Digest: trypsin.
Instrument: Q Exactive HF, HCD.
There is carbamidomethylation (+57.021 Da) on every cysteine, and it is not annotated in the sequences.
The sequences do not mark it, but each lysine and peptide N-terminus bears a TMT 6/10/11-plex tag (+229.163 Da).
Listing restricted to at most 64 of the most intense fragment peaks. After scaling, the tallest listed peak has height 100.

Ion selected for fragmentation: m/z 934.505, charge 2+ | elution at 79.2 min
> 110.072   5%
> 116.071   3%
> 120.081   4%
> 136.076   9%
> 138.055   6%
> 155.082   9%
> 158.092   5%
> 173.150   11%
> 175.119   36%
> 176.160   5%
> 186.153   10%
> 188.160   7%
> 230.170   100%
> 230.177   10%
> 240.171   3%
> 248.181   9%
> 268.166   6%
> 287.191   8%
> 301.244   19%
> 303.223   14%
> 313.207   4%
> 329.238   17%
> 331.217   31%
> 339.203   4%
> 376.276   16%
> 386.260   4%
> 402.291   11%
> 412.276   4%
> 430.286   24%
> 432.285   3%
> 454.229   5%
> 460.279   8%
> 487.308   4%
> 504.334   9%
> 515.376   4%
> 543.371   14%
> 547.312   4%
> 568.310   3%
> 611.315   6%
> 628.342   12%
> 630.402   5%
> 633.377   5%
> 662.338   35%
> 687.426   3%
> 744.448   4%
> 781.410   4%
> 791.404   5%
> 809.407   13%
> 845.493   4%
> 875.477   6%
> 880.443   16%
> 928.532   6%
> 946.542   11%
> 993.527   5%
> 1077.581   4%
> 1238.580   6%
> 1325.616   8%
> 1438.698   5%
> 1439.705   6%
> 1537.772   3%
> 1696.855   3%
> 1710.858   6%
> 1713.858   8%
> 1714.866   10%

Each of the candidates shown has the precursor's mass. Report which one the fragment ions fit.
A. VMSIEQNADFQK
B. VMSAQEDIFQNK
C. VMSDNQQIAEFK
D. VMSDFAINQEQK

The answer is D. b and y ion matches: 5 for A, 4 for B, 5 for C and 11 for D.

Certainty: 0.99
Fragment annotation: 376.276 = y1 +K; 504.334 = y2 +Q; 633.377 = y3 +E; 875.477 = y5 +NQ; 329.238 = b1 +V; 460.279 = b2 +M; 547.312 = b3 +S; 662.338 = b4 +D; 809.407 = b5 +F; 880.443 = b6 +A; 993.527 = b7 +I; 487.308 = y2-NH3; 301.244 = a1; 432.285 = a2; 781.410 = a5; 120.081 = imm(F); 230.170 = whole tag